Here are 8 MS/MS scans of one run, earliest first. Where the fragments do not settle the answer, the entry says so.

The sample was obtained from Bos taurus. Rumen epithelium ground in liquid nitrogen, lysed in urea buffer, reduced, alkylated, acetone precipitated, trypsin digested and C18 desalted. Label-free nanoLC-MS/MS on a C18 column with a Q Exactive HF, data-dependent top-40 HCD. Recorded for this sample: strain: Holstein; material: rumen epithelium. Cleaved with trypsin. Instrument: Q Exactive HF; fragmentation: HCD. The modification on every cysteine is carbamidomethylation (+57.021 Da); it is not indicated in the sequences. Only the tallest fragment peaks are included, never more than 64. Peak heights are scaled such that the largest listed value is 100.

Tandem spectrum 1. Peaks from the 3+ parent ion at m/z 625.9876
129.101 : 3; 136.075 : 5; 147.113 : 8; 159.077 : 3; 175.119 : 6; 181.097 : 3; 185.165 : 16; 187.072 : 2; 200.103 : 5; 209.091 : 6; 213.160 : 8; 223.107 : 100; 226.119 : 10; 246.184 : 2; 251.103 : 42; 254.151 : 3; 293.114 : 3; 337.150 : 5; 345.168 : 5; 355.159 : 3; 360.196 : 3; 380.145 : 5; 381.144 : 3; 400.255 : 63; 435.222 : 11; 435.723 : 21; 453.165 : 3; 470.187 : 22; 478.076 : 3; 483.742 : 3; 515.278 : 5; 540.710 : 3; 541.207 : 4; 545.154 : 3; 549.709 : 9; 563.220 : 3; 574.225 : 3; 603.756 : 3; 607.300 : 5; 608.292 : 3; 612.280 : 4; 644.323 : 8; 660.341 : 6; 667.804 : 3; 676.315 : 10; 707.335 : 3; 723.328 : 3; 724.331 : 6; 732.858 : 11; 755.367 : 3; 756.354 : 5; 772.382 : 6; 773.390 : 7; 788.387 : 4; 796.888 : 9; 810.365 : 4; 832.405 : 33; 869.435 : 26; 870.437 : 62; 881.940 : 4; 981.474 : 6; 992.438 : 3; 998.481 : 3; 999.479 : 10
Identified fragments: 175.12: y1 | 810.37: y7 | 483.74: y8^2 | 676.32: y11^2 | 732.86: y12^2 | 796.89: y13^2 | 832.41: y14^2 | 881.94: y15^2 | 213.16: b2 | 667.80: y11-NH3^2 | 185.17: a2
First choice: LVAQIQQERPPCHSGR (confidence 99%)
PTMs: only the fixed ones
Matched intensity: 16%
From protein: Repetin (RPTN, A0A3Q1M4I0)
Observed mass: 1874.941 Da
Probably co-isolated: SYEPQEDPGVK (2+), giving 147.11: y1 | 251.10: b2 | 380.15: b3 | 400.26: y4 | 515.28: y5 | 644.32: y6 | 772.38: y7 | 869.44: y8 | 998.48: y9

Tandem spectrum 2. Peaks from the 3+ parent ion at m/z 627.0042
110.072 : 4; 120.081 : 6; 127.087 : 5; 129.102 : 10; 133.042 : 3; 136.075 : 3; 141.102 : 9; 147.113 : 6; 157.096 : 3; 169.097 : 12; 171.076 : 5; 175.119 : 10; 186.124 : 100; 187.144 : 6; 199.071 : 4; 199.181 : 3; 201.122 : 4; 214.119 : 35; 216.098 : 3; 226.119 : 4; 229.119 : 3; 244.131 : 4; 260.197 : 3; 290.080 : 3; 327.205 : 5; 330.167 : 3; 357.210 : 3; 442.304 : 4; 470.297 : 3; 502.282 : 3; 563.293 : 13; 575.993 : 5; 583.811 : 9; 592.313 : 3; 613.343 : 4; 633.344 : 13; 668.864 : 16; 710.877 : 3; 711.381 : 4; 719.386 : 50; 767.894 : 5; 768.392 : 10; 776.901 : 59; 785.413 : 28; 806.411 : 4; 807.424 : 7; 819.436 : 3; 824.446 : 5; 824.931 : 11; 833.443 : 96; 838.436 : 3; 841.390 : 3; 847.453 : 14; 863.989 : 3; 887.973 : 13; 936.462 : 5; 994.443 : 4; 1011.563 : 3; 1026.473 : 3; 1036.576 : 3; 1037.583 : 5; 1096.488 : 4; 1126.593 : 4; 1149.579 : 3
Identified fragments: 175.12: y1 | 613.34: y6 | 847.45: y8 | 502.28: y9^2 | 583.81: y10^2 | 633.34: y11^2 | 668.86: y12^2 | 719.39: y13^2 | 776.90: y14^2 | 833.44: y15^2 | 214.12: b2 | 327.21: b3 | 710.88: b13^2 | 767.89: b14^2 | 1149.58: y10-NH3 | 768.39: y14-NH3^2 | 824.93: y15-NH3^2 | 186.12: a2 | 201.12: internal-LD-CO | 229.12: internal-LD | 330.17: internal-LDT | 110.07: imm. H | 136.08: imm. Y | 711.38: b13^2 13C
First choice: NVLDTAVYRPHGPNLGR (confidence 99%)
PTMs: none
Matched intensity: 68%
From protein: Mucin-21 (A0AAA9S8N5)
Observed mass: 1877.991 Da

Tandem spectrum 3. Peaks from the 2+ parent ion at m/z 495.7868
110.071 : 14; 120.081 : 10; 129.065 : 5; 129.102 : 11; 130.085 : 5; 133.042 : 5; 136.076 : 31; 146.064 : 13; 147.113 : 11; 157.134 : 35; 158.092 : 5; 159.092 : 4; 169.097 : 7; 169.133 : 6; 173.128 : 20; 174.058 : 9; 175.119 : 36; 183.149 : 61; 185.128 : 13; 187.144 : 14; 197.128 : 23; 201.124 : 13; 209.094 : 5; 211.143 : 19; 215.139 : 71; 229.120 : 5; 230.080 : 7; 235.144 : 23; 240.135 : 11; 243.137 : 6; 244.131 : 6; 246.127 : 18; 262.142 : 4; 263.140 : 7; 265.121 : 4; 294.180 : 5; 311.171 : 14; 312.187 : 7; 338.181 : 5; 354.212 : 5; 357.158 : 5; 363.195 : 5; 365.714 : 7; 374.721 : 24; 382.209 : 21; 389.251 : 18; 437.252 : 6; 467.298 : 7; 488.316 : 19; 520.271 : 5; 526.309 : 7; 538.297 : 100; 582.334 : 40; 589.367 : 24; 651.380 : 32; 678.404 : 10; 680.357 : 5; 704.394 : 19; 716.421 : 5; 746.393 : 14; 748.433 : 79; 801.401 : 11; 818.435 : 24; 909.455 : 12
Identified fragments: 175.12: y1 | 338.18: y2 | 437.25: y3 | 538.30: y4 | 651.38: y5 | 748.43: y6 | 374.72: y6^2 | 243.14: b2 | 158.09: y1-NH3 | 365.71: y6-H2O^2 | 215.14: a2 | 312.19: a3 | 136.08: imm. Y
First choice: EIPITVYR (confidence 99%)
PTMs: none
Matched intensity: 38%
From protein: Periostin (POSTN, A0A3Q1N5X2)
Observed mass: 989.559 Da

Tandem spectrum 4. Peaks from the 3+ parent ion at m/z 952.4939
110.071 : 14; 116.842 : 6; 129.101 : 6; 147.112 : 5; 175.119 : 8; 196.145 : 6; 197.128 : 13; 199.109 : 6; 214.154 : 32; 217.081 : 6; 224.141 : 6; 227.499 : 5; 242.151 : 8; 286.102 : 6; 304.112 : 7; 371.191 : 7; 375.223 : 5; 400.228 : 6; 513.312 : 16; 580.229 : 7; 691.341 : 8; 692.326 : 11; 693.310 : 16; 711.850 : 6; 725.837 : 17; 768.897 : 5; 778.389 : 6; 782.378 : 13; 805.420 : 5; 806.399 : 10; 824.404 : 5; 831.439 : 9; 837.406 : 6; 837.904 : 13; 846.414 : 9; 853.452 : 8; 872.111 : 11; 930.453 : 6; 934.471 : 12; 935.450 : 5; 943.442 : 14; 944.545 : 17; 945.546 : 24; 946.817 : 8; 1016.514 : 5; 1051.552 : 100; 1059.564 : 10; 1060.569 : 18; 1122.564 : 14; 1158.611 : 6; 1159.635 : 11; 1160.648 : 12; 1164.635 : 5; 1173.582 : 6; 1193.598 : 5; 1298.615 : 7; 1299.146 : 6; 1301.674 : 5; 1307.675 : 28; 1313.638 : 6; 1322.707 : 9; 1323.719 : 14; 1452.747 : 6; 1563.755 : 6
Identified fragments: 175.12: y1 | 400.23: y3 | 513.31: y4 | 853.45: y7 | 1051.55: y9 | 1164.64: y10 | 1301.67: y11 | 1016.51: y18^2 | 1122.56: y20^2 | 1307.68: y24^2 | 872.11: y24^3 | 242.15: b2 | 824.40: b8 | 846.41: b16^2 | 1299.15: y24-NH3^2 | 224.14: b2-H2O | 806.40: b8-H2O | 711.85: b14-NH3^2 | 837.41: b16-H2O^2 | 837.90: b16-NH3^2 | 214.15: a2 | 946.82: p-NH3^3 | 199.11: internal-PT | 371.19: internal-PTAT | 110.07: imm. H
First choice: QLPTATPDKTEVTGDHIPTPQDLPQR (confidence 90%)
PTMs: none
Matched intensity: 49%
From protein: cAMP-regulated phosphoprotein 19 (ARPP19, Q28055)
Observed mass: 2854.460 Da

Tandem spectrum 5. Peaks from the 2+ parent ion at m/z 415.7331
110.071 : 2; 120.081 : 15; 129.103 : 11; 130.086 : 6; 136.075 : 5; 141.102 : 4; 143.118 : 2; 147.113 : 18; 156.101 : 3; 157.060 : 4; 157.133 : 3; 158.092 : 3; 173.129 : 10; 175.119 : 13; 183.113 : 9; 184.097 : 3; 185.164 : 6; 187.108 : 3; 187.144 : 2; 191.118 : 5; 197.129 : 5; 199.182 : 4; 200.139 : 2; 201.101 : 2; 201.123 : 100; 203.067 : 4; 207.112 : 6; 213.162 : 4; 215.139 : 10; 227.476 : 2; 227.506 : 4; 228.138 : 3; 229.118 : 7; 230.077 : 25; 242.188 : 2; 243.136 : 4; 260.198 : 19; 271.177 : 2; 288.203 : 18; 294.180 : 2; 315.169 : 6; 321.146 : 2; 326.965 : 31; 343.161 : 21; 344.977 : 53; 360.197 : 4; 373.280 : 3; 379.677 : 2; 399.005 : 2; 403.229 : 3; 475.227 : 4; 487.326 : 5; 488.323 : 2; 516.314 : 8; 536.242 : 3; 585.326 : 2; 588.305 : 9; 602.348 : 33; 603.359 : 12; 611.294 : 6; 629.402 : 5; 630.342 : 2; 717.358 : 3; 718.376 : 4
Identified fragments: 147.11: y1 | 260.20: y2 | 373.28: y3 | 487.33: y4 | 602.35: y5 | 229.12: b2 | 129.10: y1-H2O | 130.09: y1-NH3 | 242.19: y2-H2O | 585.33: y5-NH3 | 201.12: a2 | 343.16: internal-LDN
First choice: DLDNLIK (confidence 50%) / DLDNILK (confidence 50%)
Mass alone cannot separate the I and L versions.
Observed mass: 829.452 Da

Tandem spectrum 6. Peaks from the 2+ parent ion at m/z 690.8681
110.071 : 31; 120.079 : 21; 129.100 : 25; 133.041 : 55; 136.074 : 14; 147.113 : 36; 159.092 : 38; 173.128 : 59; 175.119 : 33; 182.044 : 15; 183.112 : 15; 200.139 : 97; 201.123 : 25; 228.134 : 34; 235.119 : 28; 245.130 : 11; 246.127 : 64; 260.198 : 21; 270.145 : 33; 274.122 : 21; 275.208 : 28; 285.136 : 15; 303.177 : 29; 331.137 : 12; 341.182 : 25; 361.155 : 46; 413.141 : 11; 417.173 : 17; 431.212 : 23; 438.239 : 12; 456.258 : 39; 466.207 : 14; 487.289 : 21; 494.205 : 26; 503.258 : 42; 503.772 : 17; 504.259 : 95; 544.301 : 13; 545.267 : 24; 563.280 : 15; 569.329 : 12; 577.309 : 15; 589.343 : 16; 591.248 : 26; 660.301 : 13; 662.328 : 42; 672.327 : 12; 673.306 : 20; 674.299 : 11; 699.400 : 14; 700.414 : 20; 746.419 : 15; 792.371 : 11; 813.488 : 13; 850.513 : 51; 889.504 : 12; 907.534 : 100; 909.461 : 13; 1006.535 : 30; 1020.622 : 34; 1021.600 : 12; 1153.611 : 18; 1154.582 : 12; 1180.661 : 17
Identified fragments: 147.11: y1 | 746.42: y6 | 1006.54: y8 | 503.77: y8^2 | 1153.61: y9 | 577.31: y9^2 | 228.13: b2 | 200.14: a2 | 110.07: imm. H | 120.08: imm. F | 136.07: imm. Y
First choice: NIFPYHYVTVK (confidence 90%)
PTMs: none
Matched intensity: 19%
From protein: Glycogen debranching enzyme (AGL, A0AAA9SJD1)
Observed mass: 1379.722 Da

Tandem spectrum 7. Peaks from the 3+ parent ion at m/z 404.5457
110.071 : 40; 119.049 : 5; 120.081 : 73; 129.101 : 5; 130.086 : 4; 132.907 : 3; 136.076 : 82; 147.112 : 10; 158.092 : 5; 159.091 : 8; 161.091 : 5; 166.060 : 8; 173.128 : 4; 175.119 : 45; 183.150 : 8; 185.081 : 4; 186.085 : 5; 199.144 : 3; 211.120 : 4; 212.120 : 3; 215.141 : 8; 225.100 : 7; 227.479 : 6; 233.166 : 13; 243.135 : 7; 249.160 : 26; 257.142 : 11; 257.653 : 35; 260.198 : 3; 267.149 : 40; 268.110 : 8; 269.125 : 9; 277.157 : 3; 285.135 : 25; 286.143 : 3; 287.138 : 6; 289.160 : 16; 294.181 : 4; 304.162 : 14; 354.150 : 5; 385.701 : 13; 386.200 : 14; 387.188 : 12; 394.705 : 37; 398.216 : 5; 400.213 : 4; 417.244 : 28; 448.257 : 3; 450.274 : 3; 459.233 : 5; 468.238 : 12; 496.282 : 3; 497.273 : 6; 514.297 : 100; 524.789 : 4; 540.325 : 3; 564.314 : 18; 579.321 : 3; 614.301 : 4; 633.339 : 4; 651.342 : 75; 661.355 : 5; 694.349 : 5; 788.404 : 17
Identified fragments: 175.12: y1 | 304.16: y2 | 417.24: y3 | 564.31: y4 | 651.34: y5 | 788.40: y6 | 394.71: y6^2 | 468.24: y7^2 | 524.79: y8^2 | 277.16: b2 | 158.09: y1-NH3 | 287.14: y2-NH3 | 400.21: y3-NH3 | 633.34: y5-H2O | 385.70: y6-H2O^2 | 459.23: y7-H2O^2 | 249.16: a2 | 225.10: internal-HS | 243.14: internal-IE | 285.14: internal-FH | 398.22: internal-IFH | 110.07: imm. H | 120.08: imm. F | 136.08: imm. Y
First choice: YIFHSFIER (confidence 99%)
PTMs: none
Matched intensity: 58%
From protein: Inter-alpha-trypsin inhibitor heavy chain H4 (ITIH4, Q3T052)
Observed mass: 1210.615 Da

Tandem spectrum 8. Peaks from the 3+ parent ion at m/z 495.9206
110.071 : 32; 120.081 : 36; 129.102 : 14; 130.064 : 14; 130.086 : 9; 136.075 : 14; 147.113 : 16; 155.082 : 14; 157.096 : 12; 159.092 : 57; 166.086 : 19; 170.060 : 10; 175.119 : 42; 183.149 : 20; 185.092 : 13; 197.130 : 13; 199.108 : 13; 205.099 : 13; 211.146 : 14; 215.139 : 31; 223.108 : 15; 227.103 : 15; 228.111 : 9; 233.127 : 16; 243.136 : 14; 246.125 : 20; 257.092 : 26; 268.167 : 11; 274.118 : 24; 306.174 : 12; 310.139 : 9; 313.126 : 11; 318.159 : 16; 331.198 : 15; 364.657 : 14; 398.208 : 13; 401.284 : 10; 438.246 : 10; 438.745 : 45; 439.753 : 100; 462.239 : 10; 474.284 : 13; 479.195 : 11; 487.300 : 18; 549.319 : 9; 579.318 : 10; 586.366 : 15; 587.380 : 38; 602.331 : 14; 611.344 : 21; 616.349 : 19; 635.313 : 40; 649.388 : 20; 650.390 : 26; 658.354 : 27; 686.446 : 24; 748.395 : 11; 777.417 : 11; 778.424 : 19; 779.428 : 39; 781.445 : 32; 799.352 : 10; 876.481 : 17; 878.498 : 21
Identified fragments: 147.11: y1 | 462.24: y3 | 658.35: y5 | 398.21: y6^2 | 129.10: y1-H2O | 130.09: y1-NH3 | 223.11: y3-NH3^2 | 777.42: y6-H2O | 110.07: imm. H | 120.08: imm. F | 159.09: imm. W
First choice: NSQLTFHPVWEK (confidence 90%)
PTMs: none
Matched intensity: 19%
From protein: Mucin 4, cell surface associated (MUC4, A0A3Q1MTB5)
Observed mass: 1484.740 Da
Probably co-isolated: LPGLHIWR (2+), giving 175.12: y1 | 211.15: b2 | 268.17: b3 | 474.28: y3 | 611.34: y4 | 781.45: y6 | 878.50: y7